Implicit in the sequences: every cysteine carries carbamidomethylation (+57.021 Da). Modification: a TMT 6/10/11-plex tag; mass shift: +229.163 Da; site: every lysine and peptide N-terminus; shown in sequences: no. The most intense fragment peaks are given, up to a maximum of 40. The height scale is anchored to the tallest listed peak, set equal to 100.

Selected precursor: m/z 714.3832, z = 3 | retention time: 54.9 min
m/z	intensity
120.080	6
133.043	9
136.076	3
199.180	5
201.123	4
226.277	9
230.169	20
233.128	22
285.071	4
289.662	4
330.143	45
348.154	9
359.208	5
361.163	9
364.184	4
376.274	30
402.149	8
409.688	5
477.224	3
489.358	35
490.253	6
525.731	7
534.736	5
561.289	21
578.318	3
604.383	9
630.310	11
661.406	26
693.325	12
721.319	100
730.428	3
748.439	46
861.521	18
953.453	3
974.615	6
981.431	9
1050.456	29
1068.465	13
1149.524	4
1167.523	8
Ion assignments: 133.043 [C(cam) immonium] | 136.076 [Y immonium] | 201.123 [internal-IS] | 230.169 [whole tag] | 330.143 [internal-PYS-H2O] | 348.154 [internal-PYS] | 359.208 [b1] | 376.274 [y1] | 489.358 [y2] | 490.253 [b2] | 561.289 [b3] | 604.383 [y3] | 661.406 [y4] | 693.325 [a4] | 721.319 [b4] | 730.428 [y5-H2O] | 748.439 [y5] | 861.521 [y6] | 981.431 [b6] | 1050.456 [b7-H2O] | 1068.465 [b7] | 1149.524 [b8-H2O] | 1167.523 [b8]
Likeliest peptide: EMACPYSVLISGDIK
How sure: 99%
Elemental formula: C89[13C]8H159N19[15N]2O28S2; Calculated mass: 2140.1314 Da; Precursor error: -1.7 ppm; From protein: Protein FAM98B (FAM98B, Q52LJ0); Measured neutral mass: 2140.128 Da

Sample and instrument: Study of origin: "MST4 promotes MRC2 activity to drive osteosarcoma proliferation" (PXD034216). The origin of the sample is Homo sapiens. Sample details: strain: SaOS-2; material: osteosarcoma cells; tmt mix: MST4 overexpression and empty vector control, three replicates each. Peptides were generated by digestion with trypsin. Instrument: Orbitrap Fusion; fragmentation: HCD.